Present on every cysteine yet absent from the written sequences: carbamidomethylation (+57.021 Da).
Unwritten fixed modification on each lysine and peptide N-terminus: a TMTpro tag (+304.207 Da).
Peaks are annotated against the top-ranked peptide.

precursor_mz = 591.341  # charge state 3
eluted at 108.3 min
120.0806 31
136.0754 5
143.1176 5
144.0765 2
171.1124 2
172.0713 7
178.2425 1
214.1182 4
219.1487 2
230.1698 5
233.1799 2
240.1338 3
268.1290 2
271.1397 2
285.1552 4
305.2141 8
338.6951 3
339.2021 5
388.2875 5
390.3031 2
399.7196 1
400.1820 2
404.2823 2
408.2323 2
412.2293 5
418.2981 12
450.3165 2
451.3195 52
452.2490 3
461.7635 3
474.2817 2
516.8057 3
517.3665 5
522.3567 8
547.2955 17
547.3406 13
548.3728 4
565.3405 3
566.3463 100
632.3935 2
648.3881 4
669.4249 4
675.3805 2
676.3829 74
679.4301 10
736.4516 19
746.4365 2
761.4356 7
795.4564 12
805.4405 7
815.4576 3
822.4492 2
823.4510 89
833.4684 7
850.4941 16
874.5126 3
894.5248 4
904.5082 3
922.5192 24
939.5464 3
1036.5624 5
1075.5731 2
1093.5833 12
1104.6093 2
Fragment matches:
120.0806 → immonium F
143.1176 → internal GL-CO
144.0765 → internal NG-CO
171.1124 → internal GL
172.0713 → internal NG
214.1182 → internal VN
271.1397 → internal VNG
285.1552 → internal NGL
305.2141 → intact tag
390.3031 → a1
400.1820 → internal NGLD
418.2981 → b1
451.3195 → y1
547.3406 → b2
566.3463 → y2
648.3881 → a3
676.3829 → b3
679.4301 → y3
736.4516 → y4
795.4564 → a4
805.4405 → b4-H2O
823.4510 → b4
833.4684 → y5-NH3
850.4941 → y5
894.5248 → a5
904.5082 → b5-H2O
922.5192 → b5
1036.5624 → b6
1075.5731 → b7-H2O
1093.5833 → b7
Hits:
- LEEFVNGLDK (high, 99%)
Mods: only the fixed ones
Species: Homo sapiens
Observed mass: 1771.001 Da

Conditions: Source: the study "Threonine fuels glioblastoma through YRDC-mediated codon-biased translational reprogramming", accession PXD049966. Sample source (organism): Homo sapiens. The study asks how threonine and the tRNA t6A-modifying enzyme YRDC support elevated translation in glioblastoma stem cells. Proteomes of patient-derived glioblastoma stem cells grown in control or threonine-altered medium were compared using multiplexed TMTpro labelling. Enzyme: trypsin. Spectra were acquired by HCD fragmentation; the instrument was Orbitrap Fusion Lumos.